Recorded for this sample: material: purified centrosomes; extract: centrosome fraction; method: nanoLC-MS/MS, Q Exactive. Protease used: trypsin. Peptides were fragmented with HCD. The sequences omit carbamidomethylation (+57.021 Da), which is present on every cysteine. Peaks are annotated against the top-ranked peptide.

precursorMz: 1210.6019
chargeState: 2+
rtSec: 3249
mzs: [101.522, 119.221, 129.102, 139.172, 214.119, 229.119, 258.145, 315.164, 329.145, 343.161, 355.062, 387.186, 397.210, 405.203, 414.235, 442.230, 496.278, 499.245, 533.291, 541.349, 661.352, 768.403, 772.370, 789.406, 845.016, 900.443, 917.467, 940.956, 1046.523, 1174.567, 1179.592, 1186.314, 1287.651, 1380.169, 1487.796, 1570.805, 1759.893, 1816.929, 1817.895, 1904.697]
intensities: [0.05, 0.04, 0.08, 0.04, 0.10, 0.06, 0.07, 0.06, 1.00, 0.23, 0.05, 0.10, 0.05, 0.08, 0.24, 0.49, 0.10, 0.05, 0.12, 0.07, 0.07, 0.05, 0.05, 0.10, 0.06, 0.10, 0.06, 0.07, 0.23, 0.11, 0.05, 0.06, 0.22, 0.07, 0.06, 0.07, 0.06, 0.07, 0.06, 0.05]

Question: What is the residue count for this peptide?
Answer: 21 amino acid residues.

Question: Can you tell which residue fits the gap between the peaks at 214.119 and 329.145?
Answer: Subtraction gives 115.026, which matches the residue mass of aspartate (D) (115.027).

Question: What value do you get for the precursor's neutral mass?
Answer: 2419.189 Da, from (m/z − 1.00728) × 2.

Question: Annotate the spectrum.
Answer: {"405.203": "y3 +EEK", "533.291": "y4 +K", "661.352": "y5 +Q", "789.406": "y6 +Q", "917.467": "y7 +Q", "1046.523": "y8 +E", "1174.567": "y9 +Q", "1287.651": "y10 +L", "214.119": "b2 +VN", "329.145": "b3 +D", "442.230": "b4 +L", "129.102": "y1-H2O", "258.145": "y2-H2O", "387.186": "y3-H2O", "900.443": "y7-NH3", "1570.805": "y13-CH4SO", "414.235": "a4", "229.119": "int DL", "343.161": "int NDL"}

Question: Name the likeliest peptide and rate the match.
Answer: VNDLVGTSM[+15.9949]TVLQEQQQKEEK [99%]

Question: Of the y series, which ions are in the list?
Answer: y3, y4, y5, y6, y7, y8, y9 and y10.

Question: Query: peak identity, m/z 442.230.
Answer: m/z 442.230 is b4: the first 4 residues (VNDL), charge 1+.

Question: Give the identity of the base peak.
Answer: Ion b3 is the peak at m/z 329.145: the first 3 residues (VND), charge 1+.